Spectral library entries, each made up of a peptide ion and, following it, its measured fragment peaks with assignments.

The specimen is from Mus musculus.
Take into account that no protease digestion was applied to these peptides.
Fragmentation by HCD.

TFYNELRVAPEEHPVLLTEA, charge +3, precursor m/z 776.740
mz[221.1293]=999 <a(2)>
mz[201.0877]=812 <y(2)-H2O>
mz[120.0815]=526 <imm. F>
mz[102.0558]=491 <imm. E>
mz[129.1029]=449
mz[136.0763]=364 <imm. Y>
mz[249.1243]=343 <b(2)>
mz[231.0984]=322 <int. TE>
mz[948.4893]=286 <b(16)²⁺>
mz[1046.5509]=279 <b(18)-H2O²⁺>
mz[110.0721]=273 <imm. H>
mz[891.9473]=202 <b(15)²⁺>
mz[203.1033]=181 <int. TE-CO>
mz[630.3614]=164
mz[1005.0314]=155 <b(17)²⁺>
mz[197.1292]=143 <int. PV>
mz[219.0983]=137 <y(2)>
mz[310.2136]=118 <int. PVL>
mz[922.4918]=116
mz[277.1445]=115
mz[793.8862]=115 <b(13)²⁺>
mz[101.0718]=106
mz[1094.5668]=101 <b(9)>
mz[320.1464]=98 <y(3)>
mz[201.1241]=93
mz[169.1342]=93 <int. PV-CO>
mz[213.0877]=92 <int. TE-H2O>
mz[155.0820]=90
mz[877.9494]=88
mz[169.0866]=85
mz[184.0741]=84
mz[130.0505]=83
mz[1586.7670]=76 <b(13)>
mz[824.4312]=74
mz[229.1191]=74
mz[159.0923]=71
mz[123.0811]=68
mz[185.0929]=65
mz[506.3360]=64
mz[1040.5424]=63 <y(18)²⁺>
mz[166.0869]=62
mz[1449.7064]=61 <b(12)>
mz[934.4908]=60
mz[226.1195]=58
mz[998.5339]=58
mz[462.7337]=56 <b(7)²⁺>
mz[1120.0770]=56 <b(19)²⁺>
mz[104.0537]=53
mz[227.1033]=52 <int. PE>
mz[215.1397]=52 <int. LT>
mz[1056.0591]=52
mz[768.3887]=51
mz[241.0826]=50
mz[113.0605]=49
mz[199.1085]=49 <int. PE-CO>
mz[132.1025]=49
mz[512.2686]=48 <b(8)²⁺>
mz[996.0213]=47 <b(17)-H2O²⁺>
mz[183.1499]=47
mz[169.0978]=46 <int. AP>
mz[842.9130]=46
mz[880.9742]=46
mz[187.0721]=44
mz[109.0656]=44
Probability correct: 99%